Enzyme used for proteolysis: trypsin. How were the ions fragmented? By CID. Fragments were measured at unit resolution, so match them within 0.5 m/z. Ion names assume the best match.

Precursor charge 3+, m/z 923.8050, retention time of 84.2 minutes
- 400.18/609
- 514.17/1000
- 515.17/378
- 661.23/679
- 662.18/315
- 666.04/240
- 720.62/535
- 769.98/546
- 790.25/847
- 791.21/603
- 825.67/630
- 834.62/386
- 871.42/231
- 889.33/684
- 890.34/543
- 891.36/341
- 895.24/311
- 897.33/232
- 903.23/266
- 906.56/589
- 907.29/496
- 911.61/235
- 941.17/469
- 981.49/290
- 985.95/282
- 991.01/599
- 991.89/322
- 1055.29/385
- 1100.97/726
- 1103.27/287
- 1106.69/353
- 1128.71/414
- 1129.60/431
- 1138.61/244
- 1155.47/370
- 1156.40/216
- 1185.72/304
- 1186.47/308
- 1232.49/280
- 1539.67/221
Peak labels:
y3 +PQR: 400.18
y4 +N: 514.17
y5 +F: 661.23
y6 +E: 790.25
y7 +V: 889.33
y9 +DV: 1103.27
y12++ +VGA: 666.04
y18++: 985.95
b10: 1155.47
b13++ +GNI: 720.62
b14++ +V: 769.98
b18++: 941.17
b19++ +V: 991.01
b20++ +E: 1055.29
b21++ +F: 1128.71
b22++ +N: 1185.72
y7-H2O: 871.42
y14-H2O: 1539.67
b8-NH3: 897.33
b19-H2O++: 981.49
y4 iso1: 515.17
y5 iso1: 662.18
b10 iso1: 1156.40
Shortlist:
1. EAMNILQNLQGNIVGADVVEFNPQR (0.90)
Chemical formula: C119H193N35O39S
Calculated monoisotopic mass: 2768.3916 Da
Cleavages seen: 10 of 24
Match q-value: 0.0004
Residues the ladder does not order: E1-Q7, N8-Q10, G11-I13, G15-A16, D17-V18, P23-R25